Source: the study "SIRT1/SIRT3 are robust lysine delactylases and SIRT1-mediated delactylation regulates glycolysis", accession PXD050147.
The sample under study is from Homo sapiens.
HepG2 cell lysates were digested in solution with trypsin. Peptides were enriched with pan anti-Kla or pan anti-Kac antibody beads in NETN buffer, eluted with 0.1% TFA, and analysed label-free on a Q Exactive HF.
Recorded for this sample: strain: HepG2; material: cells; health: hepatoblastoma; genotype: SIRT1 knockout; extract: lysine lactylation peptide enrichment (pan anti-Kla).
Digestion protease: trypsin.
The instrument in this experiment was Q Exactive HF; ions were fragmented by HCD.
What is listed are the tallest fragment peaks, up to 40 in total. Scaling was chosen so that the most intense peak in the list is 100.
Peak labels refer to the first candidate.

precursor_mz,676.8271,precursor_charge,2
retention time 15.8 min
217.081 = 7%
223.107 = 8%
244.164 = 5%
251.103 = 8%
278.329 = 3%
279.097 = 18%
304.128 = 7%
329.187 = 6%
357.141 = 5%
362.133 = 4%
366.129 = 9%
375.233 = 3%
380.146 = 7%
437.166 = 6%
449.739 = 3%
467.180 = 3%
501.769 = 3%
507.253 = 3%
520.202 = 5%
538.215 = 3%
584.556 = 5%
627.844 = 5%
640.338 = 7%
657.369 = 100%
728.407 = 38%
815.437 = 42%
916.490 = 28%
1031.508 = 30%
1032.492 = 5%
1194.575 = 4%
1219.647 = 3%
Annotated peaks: 375.233: y2 +K[Lactyl]R | 657.369: y5 +PNA | 728.407: y6 +A | 815.437: y7 +S | 916.490: y8 +T | 1031.508: y9 +D | 1194.575: y10 +Y | 437.166: b4 | 538.215: b5 +T | 640.338: y5-NH3 | 449.739: y8-H2O²⁺ | 507.253: y9-H2O²⁺ | 304.128: b3-H2O | 520.202: b5-H2O | 217.081: int. DT | 223.107: int. SY-CO | 251.103: int. SY | 279.097: int. YD | 362.133: int. YDT-H2O | 366.129: int. SYD | 380.146: int. YDT | 467.180: int. SYDT
Peptide: ASYDTSAPNAK[Lactyl]R
Match confidence: strong, 90%
PTMs: lactylation on K11
Molecular formula: C56H89N17O22
Theoretical neutral mass: 1351.6368 Da
Mass error: +2.1 ppm
Intensity explained: 89%
Neutral mass: 1351.640 Da
Order not shown by the fragments: A1-S2, P8-A10, K11-R12